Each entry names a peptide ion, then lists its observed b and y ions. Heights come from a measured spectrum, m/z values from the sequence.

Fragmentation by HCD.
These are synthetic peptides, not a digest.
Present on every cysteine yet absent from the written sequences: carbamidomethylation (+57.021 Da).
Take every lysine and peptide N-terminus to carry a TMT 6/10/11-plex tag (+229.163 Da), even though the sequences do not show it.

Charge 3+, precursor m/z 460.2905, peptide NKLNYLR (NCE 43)
175.1190  1.000 y1
288.2030  0.090 y2
344.2131  0.130 b1
351.2392  0.450 b2²⁺
407.7812  0.290 b3²⁺
451.2664  0.040 y3
464.8026  0.780 b4²⁺
518.3292  0.020 y6²⁺
546.3343  0.080 b5²⁺
565.3093  0.070 y4
678.3933  0.060 y5
928.5980  0.010 b4

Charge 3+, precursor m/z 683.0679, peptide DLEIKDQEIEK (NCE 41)
345.1971  0.750 b1
376.2757  0.660 y1
458.2812  0.280 b2
505.3183  0.410 y2
529.3365  0.100 b5²⁺
586.8500  0.540 b6²⁺
587.3238  1.000 b3
618.4024  0.270 y3
650.8793  0.170 b7²⁺
674.3978  0.090 y7²⁺
700.4079  0.270 b4
715.4006  0.350 b8²⁺
730.9399  0.100 y8²⁺
747.4450  0.170 y4
771.9426  0.070 b9²⁺
795.4612  0.050 y9²⁺
836.4639  0.070 b10²⁺
852.0032  0.110 y10²⁺
875.5035  0.290 y5
990.5305  0.220 y6
1172.6927  0.070 b6
1300.7513  0.030 b7
1347.7885  0.030 y7

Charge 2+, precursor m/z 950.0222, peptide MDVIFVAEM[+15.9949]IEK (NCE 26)
361.2107  0.270 b1
376.2757  0.620 y1
476.2376  0.990 b2
505.3183  0.400 y2
575.3060  0.680 b3
618.4024  0.200 y3
688.3901  1.000 b4
765.4378  0.250 y4
835.4586  0.680 b5
894.4804  0.330 y5
934.5269  0.940 b6
965.5175  0.760 y6
1005.5640  0.390 b7
1064.5859  0.390 y7
1134.6067  0.290 b8
1211.6543  0.660 y8
1281.6421  0.150 b9
1324.7384  0.350 y9
1423.8068  0.440 y10
1523.7687  0.230 b11
1538.8337  0.130 y11

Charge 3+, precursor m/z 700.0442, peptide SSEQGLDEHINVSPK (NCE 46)
237.1679  0.010 y2²⁺
317.2022  0.210 b1
376.2757  0.530 y1
404.2343  0.190 b2
473.3285  1.000 y2
533.2769  0.490 b3
560.3605  0.330 y3
606.7883  0.050 b9²⁺
634.3458  0.030 y9²⁺
659.4290  0.080 y4
661.3354  0.370 b4
718.3569  0.620 b5
720.3519  0.020 b11²⁺
773.4719  0.100 y5
831.4410  0.160 b6
886.5559  0.030 y6
946.4679  0.840 b7
1075.5105  0.320 b8

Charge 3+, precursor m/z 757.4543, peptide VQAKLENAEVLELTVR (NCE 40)
175.1190  0.910 y1
274.1874  0.100 y2
329.2386  0.460 b1
375.2350  0.080 y3
443.2997  0.190 b4²⁺
457.2972  0.280 b2
488.3191  0.390 y4
499.8418  0.160 b5²⁺
528.3343  0.190 b3
564.3631  0.340 b6²⁺
617.3617  0.130 y5
621.3845  0.370 b7²⁺
656.9031  0.330 b8²⁺
721.4244  1.000 b9²⁺
730.4457  0.260 y6
770.9586  0.630 b10²⁺
827.5006  0.290 b11²⁺
829.5142  0.260 y7
872.0143  0.040 y13²⁺
885.5922  0.030 b4
892.0219  0.290 b12²⁺
907.5329  0.070 y14²⁺
948.5640  0.040 b13²⁺
958.5568  0.140 y8
971.5622  0.170 y15²⁺
1029.5939  0.210 y9
1048.6219  0.110 b15²⁺
1143.6368  0.300 y10
1272.6794  0.210 y11
1385.7634  0.200 y12

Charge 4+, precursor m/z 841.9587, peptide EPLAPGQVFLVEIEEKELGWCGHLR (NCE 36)
175.1190  0.060 y1
288.2030  0.010 y2
359.2128  0.100 b1
425.2619  0.010 y3
456.2656  0.020 b2
482.2834  0.020 y4
569.3496  0.150 b3
640.3867  1.000 b4
642.3140  0.020 y5
742.9033  0.080 y10²⁺
794.4610  0.080 b6
807.4246  0.090 y11²⁺
828.3934  0.030 y6
871.9459  0.150 y12²⁺
885.4148  0.140 y7
922.5195  0.320 b7
928.4880  0.200 y13²⁺
993.0092  0.310 y14²⁺
998.4989  0.070 y8
1021.5880  0.140 b8
1042.5435  0.390 y15²⁺
1099.0854  0.260 y16²⁺
1127.5415  0.050 y9
1168.6564  0.070 b9
1172.6198  0.340 y17²⁺
1184.1642  0.020 b17²⁺
1222.1539  0.070 y18²⁺
1281.7405  0.020 b10
1314.6940  0.020 y20²⁺